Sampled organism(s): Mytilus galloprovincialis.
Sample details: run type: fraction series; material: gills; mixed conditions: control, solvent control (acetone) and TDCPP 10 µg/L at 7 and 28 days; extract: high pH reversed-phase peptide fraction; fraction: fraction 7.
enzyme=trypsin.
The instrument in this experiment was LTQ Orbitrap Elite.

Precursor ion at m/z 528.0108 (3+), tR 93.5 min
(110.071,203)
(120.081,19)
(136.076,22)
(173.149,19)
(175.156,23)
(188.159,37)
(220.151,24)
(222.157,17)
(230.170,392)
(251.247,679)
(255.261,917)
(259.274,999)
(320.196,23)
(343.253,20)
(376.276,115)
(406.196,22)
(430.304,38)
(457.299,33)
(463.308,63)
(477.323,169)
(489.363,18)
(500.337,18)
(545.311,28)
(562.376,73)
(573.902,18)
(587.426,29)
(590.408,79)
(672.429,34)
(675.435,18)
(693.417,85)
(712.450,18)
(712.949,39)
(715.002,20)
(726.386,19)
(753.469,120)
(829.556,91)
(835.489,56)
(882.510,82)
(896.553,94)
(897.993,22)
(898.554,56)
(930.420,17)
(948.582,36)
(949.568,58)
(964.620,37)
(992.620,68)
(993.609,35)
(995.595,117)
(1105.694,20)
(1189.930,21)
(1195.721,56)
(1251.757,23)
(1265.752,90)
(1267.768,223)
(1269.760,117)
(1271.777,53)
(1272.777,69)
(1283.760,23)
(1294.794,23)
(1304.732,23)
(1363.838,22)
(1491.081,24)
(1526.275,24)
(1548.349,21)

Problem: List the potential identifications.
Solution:
- (tmt)-K(tmt)IEYITK(tmt), probability 99%

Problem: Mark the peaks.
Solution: 136.076 [immonium Y] | 230.170 [intact tag] | 376.276 [y1] | 477.323 [y2] | 587.426 [b1] | 590.408 [y3] | 753.469 [y4] | 829.556 [b3] | 882.510 [y5] | 964.620 [a4] | 992.620 [b4] | 995.595 [y6] | 1105.694 [b5]

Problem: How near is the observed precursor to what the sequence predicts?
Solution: Calc. m/z 528.0109, error -0.3 ppm.

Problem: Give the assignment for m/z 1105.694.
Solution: The annotation at m/z 1105.694 is b5, which stands for the first 5 residues (KIEYI), charge 1+.

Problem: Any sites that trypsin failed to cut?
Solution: Number missed: 1, directly after K1.

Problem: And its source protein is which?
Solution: Prefoldin alpha subunit (MGAL_10B011075, A0A8B6E471), residues 107 to 113.